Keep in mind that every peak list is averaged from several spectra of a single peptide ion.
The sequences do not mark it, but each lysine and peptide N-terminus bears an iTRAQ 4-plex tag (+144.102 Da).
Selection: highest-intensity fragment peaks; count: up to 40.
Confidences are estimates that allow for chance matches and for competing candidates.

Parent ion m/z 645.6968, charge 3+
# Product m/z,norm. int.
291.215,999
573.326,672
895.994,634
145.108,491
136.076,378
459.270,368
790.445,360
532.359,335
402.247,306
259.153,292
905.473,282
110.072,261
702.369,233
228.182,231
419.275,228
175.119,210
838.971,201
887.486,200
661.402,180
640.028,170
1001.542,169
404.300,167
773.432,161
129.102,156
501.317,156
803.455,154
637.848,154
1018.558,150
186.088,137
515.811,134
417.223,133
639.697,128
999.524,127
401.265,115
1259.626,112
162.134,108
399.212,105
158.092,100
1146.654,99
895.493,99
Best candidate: NASLDKIDEELQK
Posterior probability: 99%
Close rivals: none
PTMs: only the fixed ones; Molecular formula: C75[13C]9H143N20[15N]3O28; Calculated monoisotopic mass: 1934.0686 Da; Stretches of unproven order: L4-K6
Explained peaks:
* 291.22 = y(1)
* 419.28 = y(2)
* 532.36 = y(3)
* 661.40 = y(4)
* 790.45 = y(5)
* 905.47 = y(6)
* 1018.56 = y(7)
* 803.46 = y(11)^2
* 838.97 = y(12)^2
* 259.15 = b(1)
* 417.22 = b(3)
* 459.27 = b(6)^2
* 515.81 = b(7)^2
* 573.33 = b(8)^2
* 637.85 = b(9)^2
* 702.37 = b(10)^2
* 401.27 = y(2)-H2O
* 402.25 = y(2)-NH3
* 399.21 = b(3)-H2O
* 639.70 = prec-H2O^3
* 640.03 = prec-NH3^3
* 501.32 = internal-LDK
* 145.11 = tag ion

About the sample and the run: Organism: Plasmodium falciparum. The experiment used HCD for fragmentation.